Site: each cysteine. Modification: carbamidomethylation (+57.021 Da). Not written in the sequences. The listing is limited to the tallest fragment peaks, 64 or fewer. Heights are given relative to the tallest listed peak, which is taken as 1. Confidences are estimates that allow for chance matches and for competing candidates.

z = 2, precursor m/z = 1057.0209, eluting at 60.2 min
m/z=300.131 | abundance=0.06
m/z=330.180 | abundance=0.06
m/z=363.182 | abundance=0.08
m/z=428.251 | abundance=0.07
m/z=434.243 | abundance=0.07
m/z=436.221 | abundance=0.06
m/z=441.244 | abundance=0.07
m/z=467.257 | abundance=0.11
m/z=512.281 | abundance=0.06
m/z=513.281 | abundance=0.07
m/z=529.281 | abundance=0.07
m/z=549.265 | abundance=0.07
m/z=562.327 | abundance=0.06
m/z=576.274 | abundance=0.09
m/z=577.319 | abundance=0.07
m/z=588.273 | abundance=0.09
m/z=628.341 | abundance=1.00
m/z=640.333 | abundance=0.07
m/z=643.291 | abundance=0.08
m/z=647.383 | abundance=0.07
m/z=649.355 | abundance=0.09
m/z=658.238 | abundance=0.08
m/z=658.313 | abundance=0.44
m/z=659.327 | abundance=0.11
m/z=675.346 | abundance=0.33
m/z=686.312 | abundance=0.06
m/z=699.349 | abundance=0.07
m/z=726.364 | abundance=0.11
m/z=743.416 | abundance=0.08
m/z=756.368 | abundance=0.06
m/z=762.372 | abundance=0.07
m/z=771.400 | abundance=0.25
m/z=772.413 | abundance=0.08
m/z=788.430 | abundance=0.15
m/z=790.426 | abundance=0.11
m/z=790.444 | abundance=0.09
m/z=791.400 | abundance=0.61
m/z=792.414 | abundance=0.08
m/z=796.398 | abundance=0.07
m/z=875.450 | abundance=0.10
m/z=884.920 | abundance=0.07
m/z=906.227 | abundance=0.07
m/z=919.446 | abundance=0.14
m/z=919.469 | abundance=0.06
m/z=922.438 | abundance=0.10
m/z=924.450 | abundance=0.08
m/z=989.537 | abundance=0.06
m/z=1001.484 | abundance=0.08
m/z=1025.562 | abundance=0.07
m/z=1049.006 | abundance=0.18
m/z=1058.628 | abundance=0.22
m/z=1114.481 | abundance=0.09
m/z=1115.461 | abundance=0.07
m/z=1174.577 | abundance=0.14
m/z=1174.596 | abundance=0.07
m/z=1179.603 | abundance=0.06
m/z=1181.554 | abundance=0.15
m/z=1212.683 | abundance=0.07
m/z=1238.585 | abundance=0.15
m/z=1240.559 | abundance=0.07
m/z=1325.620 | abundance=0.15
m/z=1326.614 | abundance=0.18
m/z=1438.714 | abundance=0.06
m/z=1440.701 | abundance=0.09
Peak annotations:
628.341  y6
791.400  y7 +Y
922.438  y8 +M
1181.554  y11 +GTT
1238.585  y12 +G
1325.620  y13 +S
1438.714  y14 +L
576.274  b5
675.346  b6 +V
788.430  b7 +L
875.450  b8 +S
513.281  y5-H2O
330.180  b3-H2O
658.313  b6-NH3
771.400  b7-NH3
1174.577  b12-NH3
300.131  internal-ANN
441.244  internal-NNVL
1326.614  y13 isotope
Peptide candidates: {"LYANNVLSGGTTMYPGIADR": "very likely"}
Mass error: -1.8 ppm
Intensity explained: 53%
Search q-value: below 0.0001
Termini: one end was not made by the enzyme
Order not fixed by the main ion series: L1-N5, G10-T12, P15-R20

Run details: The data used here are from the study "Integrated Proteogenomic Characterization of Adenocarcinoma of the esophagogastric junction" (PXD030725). The origin of the sample is Homo sapiens. Proteolysis was carried out with trypsin. The mass spectrometer was autoflex.